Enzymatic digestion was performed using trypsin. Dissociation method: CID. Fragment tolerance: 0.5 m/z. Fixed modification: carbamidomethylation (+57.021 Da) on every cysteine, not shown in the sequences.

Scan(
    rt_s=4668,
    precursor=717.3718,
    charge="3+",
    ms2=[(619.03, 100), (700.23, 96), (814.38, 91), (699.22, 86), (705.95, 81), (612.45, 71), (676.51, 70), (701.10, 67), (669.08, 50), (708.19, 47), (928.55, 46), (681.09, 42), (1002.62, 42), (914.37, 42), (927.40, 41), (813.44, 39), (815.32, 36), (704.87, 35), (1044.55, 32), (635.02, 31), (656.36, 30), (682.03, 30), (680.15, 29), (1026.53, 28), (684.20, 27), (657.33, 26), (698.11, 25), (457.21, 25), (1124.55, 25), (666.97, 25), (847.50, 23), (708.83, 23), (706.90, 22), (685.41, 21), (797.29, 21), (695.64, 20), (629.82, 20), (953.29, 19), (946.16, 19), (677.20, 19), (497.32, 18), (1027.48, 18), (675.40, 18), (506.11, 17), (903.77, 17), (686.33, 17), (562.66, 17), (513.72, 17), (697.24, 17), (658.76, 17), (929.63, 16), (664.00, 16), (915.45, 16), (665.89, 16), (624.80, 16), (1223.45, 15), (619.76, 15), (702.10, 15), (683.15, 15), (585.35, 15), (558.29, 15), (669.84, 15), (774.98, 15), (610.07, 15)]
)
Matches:
1. LQDLDVETPIVLDNQYFK - very strong
Chemical formula: C98H152N22O32
Mass error: -0.3 ppm
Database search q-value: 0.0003
Order not fixed by the main ion series: L1-V6, N14-Q15, Y16-F17
Interpreted peaks:
- y10²⁺, 619.03
- y6, 814.38
- y5, 699.22
- b11²⁺, 612.45
- b12²⁺ or y11²⁺, 669.08
- b17²⁺, 1002.62
- b8, 914.37
- y7, 927.40
- b7, 813.44
- y6+i, 815.32
- y8, 1026.53
- b6, 684.20
- y3, 457.21
- b10, 1124.55
- b15²⁺, 847.50
- y6-NH3, 797.29
- b9-H2O²⁺, 497.32
- y8+i, 1027.48
- b9²⁺, 506.11
- b10²⁺, 562.66
- y8²⁺, 513.72
- b8+i, 915.45
- b11, 1223.45
- y4 or b5, 585.35